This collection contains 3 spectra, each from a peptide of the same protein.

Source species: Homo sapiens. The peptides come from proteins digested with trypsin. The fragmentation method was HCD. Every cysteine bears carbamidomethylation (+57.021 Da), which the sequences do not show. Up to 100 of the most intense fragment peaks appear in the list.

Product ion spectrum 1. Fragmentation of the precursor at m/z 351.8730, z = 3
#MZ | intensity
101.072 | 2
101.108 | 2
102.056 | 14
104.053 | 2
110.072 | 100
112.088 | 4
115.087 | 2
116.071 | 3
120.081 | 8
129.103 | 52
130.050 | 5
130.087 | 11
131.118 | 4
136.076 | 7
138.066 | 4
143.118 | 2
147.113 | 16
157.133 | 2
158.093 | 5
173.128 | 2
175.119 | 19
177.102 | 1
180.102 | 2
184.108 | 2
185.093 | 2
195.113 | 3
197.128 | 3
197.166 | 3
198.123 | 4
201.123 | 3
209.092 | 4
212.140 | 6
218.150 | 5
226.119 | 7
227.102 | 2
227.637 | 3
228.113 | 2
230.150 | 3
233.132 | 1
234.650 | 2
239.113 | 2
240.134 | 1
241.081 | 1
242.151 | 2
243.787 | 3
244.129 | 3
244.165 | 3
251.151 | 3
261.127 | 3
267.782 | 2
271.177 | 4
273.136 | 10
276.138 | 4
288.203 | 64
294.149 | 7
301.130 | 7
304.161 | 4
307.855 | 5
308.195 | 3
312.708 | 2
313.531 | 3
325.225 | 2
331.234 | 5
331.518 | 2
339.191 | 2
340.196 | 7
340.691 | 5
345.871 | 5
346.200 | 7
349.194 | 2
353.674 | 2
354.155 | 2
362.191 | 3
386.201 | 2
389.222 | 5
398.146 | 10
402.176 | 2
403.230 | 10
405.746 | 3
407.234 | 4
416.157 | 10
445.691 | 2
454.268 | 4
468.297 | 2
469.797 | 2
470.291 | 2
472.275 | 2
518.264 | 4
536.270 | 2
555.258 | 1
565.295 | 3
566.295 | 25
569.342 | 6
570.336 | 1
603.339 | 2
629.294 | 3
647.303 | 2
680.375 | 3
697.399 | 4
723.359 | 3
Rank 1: N(deam)KIQTHLAK
Match confidence: 0.99
Assigned peaks: immonium Q = 101.07, immonium K = 101.11, immonium H = 110.07, y1-18 = 129.10, y1-17 = 130.09, y1 = 147.11, y2-17 = 201.12, y2 = 218.15, b2-18 = 226.12, b2-17 = 227.10, y4^2 = 234.65, b2 = 244.13, y8^3 = 313.53, y3 = 331.23, y6-18^2 = 340.20, y6-17^2 = 340.69, precursor-18^3 = 345.87, precursor-17^3 = 346.20, b6^2 = 362.19, y7^2 = 405.75, y4 = 468.30, y8^2 = 469.80, y5 = 569.34, y6-17 = 680.38, y6 = 697.40

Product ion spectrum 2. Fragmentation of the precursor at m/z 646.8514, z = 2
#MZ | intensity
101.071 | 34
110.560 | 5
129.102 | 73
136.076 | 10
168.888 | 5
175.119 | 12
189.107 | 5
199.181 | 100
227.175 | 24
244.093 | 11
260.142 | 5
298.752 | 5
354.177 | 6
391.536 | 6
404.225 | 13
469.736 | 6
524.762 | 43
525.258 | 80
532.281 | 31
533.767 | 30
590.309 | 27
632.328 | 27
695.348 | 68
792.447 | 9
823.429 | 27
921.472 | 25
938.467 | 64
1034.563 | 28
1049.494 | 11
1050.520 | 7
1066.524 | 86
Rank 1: LIQDKYQQTR
Match confidence: 0.99
Assigned peaks: immonium Q = 101.07, immonium Y = 136.08, y1 = 175.12, a2 = 199.18, b2 = 227.18, int. QD = 244.09, y3 = 404.23, y7^2 = 469.74, y8-18^2 = 524.76, y8-17^2 = 525.26, y4 = 532.28, y8^2 = 533.77, y9^2 = 590.31, y5 = 695.35, y7 = 938.47, y8-17 = 1049.49, y8 = 1066.52

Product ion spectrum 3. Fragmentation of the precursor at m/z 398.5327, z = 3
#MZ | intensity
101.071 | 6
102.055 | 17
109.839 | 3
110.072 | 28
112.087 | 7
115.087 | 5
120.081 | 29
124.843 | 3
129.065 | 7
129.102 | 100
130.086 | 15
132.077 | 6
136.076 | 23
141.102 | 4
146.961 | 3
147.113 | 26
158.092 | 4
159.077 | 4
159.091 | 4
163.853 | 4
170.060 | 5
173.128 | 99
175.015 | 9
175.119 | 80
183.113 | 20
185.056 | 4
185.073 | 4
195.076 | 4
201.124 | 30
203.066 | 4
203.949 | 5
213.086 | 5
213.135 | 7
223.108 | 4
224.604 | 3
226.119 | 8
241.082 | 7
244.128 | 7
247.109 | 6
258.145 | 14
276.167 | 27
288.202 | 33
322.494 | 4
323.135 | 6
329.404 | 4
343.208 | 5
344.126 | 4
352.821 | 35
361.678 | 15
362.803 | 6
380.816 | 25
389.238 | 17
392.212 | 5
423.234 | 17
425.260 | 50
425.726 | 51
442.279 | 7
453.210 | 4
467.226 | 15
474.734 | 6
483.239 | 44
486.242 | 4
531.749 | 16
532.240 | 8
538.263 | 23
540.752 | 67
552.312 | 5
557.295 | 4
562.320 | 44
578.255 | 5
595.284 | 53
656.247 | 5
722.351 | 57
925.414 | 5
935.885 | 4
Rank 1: IDDKCHHLR
Match confidence: 0.99
Assigned peaks: immonium H = 110.07, immonium R-17 = 112.09, y1-17 = 158.09, y1 = 175.12, a2 = 201.12, y3^2 = 213.14, int. DK = 244.13, y2 = 288.20, y7^3 = 322.49, y5^2 = 361.68, y3 = 425.26, y6^2 = 425.73, y7^2 = 483.24, y8-18^2 = 531.75, y8-17^2 = 532.24, y8^2 = 540.75, y4 = 562.32, y5 = 722.35

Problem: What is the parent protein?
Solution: Tektin-3 (TEKT3, Q9BXF9).

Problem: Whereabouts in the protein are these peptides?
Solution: LIQDKYQQTR (127-136), IDDKCHHLR (267-275), NKIQTHLAK (359-367).

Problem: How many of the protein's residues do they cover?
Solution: The coverage comes to 28 of 490 residues, or 6%.